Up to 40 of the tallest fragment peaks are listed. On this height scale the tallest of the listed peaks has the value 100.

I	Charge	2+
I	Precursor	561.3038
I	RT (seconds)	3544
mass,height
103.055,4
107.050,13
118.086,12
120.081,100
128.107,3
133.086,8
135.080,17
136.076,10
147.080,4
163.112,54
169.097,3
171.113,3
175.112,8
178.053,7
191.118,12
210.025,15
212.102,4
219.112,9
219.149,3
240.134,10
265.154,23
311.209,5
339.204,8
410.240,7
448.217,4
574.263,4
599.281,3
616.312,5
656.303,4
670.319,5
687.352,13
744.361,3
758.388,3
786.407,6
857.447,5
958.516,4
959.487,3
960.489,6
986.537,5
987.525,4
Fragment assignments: {"y1": 118.09, "y2": 265.15, "b2": 171.11, "b4": 448.22, "b6": 616.31, "b7": 687.35, "b8": 786.41, "b9": 857.45, "b6-NH3": 599.28, "b7-NH3": 670.32, "internal PA": 169.10, "internal AF-CO": 191.12, "internal NP": 212.10, "internal AF": 219.11, "internal PAA": 240.13, "internal PAAV": 339.20, "internal PAAVA": 410.24, "immonium F": 120.08, "immonium Y": 136.08}
Match: IGYNPAAVAFV, probability 99%
Cleavages seen: 7 of 10
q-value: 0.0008
Observed mass: 1120.593 Da
Stretches of unproven order: I1-G2, Y3-N4, P5-A6

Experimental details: Cleaved with trypsin. The measurements used Q Exactive as the mass spectrometer and HCD for fragmentation.